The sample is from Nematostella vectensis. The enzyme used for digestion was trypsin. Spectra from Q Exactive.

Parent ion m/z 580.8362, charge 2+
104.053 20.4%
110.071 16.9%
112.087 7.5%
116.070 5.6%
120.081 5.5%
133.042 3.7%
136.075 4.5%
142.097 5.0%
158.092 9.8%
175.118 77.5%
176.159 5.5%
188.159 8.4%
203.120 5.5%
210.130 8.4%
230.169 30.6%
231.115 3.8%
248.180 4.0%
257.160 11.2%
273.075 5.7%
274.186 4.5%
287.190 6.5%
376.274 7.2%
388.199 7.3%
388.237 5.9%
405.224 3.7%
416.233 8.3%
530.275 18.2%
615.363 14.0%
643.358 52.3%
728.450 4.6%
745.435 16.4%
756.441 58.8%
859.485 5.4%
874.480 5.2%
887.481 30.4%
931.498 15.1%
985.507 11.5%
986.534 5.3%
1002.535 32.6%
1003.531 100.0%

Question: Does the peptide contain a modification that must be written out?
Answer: Yes. Mods: a TMT 6/10/11-plex tag on the N-terminus.

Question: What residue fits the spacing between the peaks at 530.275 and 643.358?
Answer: The gap is 113.083, which matches leucine or isoleucine (L/I), residue mass 113.084.

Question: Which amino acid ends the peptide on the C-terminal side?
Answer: R = arginine.

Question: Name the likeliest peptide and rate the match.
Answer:
1. [TMT6plex]-GEGGILMVR - 0.99

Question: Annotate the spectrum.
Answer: 104.053 is Imm-M, 112.087 is Imm-R-NH3, 158.092 is y1-NH3, 175.118 is y1, 203.120 is int MV-CO, 230.169 is cleaved tag, 231.115 is int MV, 257.160 is y2-NH3, 274.186 is y2, 287.190 is b1, 388.199 is y3-NH3, 388.237 is a2, 405.224 is y3, 416.233 is b2, 530.275 is b4, 615.363 is a5, 643.358 is b5, 728.450 is a6, 745.435 is y7, 756.441 is b6, 859.485 is a7, 874.480 is y8, 887.481 is b7

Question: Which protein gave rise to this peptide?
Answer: RRM domain-containing protein (NEMVEDRAFT_v1g30522, A7RMK7), residues 140 to 148.

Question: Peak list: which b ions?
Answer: b1, b2, b4, b5, b6 and b7.

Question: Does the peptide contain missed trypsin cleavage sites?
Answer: No site was missed.